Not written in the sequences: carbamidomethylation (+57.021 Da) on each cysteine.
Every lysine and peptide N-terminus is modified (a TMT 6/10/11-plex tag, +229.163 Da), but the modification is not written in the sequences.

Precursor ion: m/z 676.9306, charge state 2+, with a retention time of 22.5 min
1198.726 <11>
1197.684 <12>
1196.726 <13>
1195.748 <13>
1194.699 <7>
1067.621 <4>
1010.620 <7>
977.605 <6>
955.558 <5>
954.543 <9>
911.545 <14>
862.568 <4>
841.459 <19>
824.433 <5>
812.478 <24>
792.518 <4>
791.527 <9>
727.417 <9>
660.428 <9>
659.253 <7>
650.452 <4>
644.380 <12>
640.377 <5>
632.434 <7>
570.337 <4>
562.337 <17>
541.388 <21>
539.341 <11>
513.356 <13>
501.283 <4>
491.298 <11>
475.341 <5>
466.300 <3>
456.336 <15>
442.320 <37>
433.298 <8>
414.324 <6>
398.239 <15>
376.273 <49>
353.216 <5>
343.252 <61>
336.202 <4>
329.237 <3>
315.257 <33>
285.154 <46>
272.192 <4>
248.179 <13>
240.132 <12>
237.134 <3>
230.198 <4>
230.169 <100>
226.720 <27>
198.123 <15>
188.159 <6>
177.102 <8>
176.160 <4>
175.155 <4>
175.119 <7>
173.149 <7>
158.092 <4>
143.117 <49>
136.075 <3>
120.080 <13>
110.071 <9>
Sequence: LVVHLADK, fairly high
PTMs: only the fixed ones
Precursor error: -9.4 ppm
Share of listed intensity explained: 47%
Cleavages seen: 6 of 7
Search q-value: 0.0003
Fragment assignments:
ion	m/z
cleaved tag	230.17
b1	343.25
y1	376.27
b2	442.32
a1	315.26
y5	812.48
b3	541.39
y3	562.34
y6	911.55
y2	491.30
imm H	110.07
b5	791.53
y7	1010.62
a2	414.32
int. VVH	336.20
b6	862.57
b5 M+1	792.52

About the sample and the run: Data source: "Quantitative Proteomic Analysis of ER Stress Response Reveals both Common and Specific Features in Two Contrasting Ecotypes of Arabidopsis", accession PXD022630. The biological source of the sample is Arabidopsis thaliana. Conditions of this sample: material: whole seedlings. Proteins were subjected to digestion with trypsin. Instrument used: Q Exactive. Fragmentation used: HCD.